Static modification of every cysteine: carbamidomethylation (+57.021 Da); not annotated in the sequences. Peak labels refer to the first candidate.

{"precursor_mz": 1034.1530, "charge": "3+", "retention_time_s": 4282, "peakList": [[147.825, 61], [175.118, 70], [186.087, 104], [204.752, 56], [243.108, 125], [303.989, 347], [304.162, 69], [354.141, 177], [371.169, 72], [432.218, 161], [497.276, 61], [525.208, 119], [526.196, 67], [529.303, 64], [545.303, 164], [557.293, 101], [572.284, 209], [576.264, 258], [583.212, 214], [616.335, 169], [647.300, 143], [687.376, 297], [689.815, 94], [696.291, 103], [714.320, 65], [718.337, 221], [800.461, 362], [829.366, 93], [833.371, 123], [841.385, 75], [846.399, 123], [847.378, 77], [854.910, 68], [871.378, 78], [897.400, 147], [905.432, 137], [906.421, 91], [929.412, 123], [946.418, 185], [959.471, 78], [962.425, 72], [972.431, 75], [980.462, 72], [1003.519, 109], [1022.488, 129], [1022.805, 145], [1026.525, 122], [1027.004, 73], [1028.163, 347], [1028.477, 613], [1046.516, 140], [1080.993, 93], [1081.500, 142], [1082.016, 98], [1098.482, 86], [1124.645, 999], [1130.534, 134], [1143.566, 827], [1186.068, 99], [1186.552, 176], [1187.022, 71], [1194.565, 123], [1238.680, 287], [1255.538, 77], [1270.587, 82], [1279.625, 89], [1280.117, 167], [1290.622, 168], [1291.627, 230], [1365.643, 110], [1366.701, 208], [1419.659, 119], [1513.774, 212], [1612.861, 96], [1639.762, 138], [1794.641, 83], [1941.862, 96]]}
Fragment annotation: b2 (186.087); b3 (243.108); b4-17 (354.141); b4 (371.169); int PSLQA (497.276); b6-18 (525.208); b6-17 (526.196); y11^2 (572.284); y5 (576.264); b7-17 (583.212); y6 (647.300); b8-17 (696.291); y7 (718.337); y8-17 (829.366); b9 (841.385); y8 (846.399); b17-17^2 (897.400); y9 (959.471); y17^2 (980.462); parent-18^3 (1028.163); parent-17^3 (1028.477); y10 (1046.516); y19^2 (1080.993); y19^2+i (1081.500); y20^2 (1130.534); y11 (1143.566); y21-17^2 (1186.068); y21^2 (1194.565); y23-18^2 (1270.587); y23^2 (1279.625); y23^2+i (1280.117); y12 (1290.622); b25^2 (1291.627); y25^2 (1365.643); y13 (1419.659)
Proposed sequence: QGGQGDGIQVNSHFQQEFPSLQAAGDQEK, probability 99%
Calculated mass: 3099.4282 Da
Mass error: +2.9 ppm
Cleavages seen: 18 of 28
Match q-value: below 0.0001
Precursor neutral mass: 3099.437 Da
Order not fixed by the main ion series: Q1-G2, G5-D6, G7-I8, N11-S12, H13-Q16, D26-K29

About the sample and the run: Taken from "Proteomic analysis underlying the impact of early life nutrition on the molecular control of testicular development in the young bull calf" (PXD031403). The biological source of the sample is Bos taurus. Conditions of this sample: material: testes parenchyma. Proteolysis was carried out with trypsin. MS/MS on Q Exactive, fragmentation by HCD.